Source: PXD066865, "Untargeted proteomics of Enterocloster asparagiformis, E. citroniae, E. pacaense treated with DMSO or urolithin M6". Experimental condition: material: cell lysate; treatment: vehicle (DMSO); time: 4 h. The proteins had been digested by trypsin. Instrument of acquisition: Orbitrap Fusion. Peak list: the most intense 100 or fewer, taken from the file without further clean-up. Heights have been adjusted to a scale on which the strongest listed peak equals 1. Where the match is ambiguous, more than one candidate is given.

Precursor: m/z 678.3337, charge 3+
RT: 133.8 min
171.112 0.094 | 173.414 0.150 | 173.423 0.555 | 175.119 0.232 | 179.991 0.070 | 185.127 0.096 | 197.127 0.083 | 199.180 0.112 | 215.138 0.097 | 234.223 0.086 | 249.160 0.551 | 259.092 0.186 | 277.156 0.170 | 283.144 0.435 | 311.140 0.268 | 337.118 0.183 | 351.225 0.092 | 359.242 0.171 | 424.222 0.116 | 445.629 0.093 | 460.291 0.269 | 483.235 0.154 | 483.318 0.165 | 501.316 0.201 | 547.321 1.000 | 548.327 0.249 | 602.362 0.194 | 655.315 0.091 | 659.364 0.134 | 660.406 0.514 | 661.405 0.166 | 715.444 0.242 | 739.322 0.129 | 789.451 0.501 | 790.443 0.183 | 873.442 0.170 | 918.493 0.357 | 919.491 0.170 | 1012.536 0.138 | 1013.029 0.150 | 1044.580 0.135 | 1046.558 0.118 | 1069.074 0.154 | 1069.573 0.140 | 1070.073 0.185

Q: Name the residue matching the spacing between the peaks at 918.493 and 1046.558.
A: Gap: 128.065 | Match: glutamine (Q) | Residue mass: 128.059

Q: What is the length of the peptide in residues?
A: Residue count: 17.

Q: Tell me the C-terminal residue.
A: R, arginine.

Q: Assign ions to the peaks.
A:
171.112 LG internal
175.119 y1
185.127 AL internal
259.092 EE internal
283.144 a2
311.140 b2
359.242 y3
424.222 b3
460.291 y4
547.321 y5
548.327 y5 M+1
660.406 y6
661.405 y6 M+1
739.322 b6
789.451 y7
918.493 y8
919.491 y8 M+1
1046.558 y9

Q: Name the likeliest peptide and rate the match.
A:
1. YFLGEEFTQEEISTALR - 99%

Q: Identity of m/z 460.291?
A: The peak at m/z 460.291 comes from y4, that is, the last 4 residues (TALR), charge 1+.